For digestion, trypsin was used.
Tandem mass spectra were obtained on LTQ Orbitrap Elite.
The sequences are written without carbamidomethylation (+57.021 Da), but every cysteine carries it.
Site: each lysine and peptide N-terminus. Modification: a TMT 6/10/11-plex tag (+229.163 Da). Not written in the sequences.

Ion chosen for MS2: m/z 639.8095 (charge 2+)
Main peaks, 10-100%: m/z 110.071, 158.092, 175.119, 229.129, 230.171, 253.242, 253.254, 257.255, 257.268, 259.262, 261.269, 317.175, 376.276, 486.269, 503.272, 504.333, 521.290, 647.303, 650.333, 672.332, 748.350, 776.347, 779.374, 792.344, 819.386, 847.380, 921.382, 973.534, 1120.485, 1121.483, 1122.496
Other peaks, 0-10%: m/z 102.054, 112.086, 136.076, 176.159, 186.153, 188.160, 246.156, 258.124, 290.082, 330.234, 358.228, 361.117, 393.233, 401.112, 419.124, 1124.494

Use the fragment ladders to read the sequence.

Neutral mass 1277.604 Da (precursor m/z 639.8095, 2+).

y-ion series, C-terminus onward, starting at 19.018 (water plus a proton):
y1 175.119: +156.101 = R
y2 246.156: +71.037 = A
y4 503.272: +257.116 = a gap (could be A + W, or E + Q, in either order)
y6 792.344: +289.072 = a gap (could be C(+57.02) + E, in either order)
y7 921.382: +129.038 = E
From the final y ion to the full peptide (MH+): 357.23 = Q with the terminal +229.16

b series, read from the N-terminus, beginning at a proton (1.007):
b1 358.228: +357.221 = Q with the terminal +229.16
b3 647.303: +289.075 = a gap (could be C(+57.02) + E, in either order)
b4 776.347: +129.044 = E
b5 847.380: +71.033 = A
Step from the last b ion to MH+ less water: 413.22 = a stretch that the mass alone does not identify

From b 647.303, y 792.344 and the neutral mass: 160.03 = C(+57.02)
From b 847.380, y 246.156 and the neutral mass: 186.08 = W

Peptide: QECEAWAR | calculated mass: 1277.603 Da.

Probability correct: 99%
Fragment matches: y1 = 175.119 | y2 = 246.156 | y4 = 503.272 | y6 = 792.344 | y7 = 921.382 | b1 = 358.228 | b3 = 647.303 | b4 = 776.347 | b5 = 847.380 | y1-NH3 = 158.092 | y2-NH3 = 229.129 | a1 = 330.234 | a4 = 748.350 | a5 = 819.386 | imm. E = 102.054 | imm. R-NH3 = 112.086 | cleaved tag = 230.171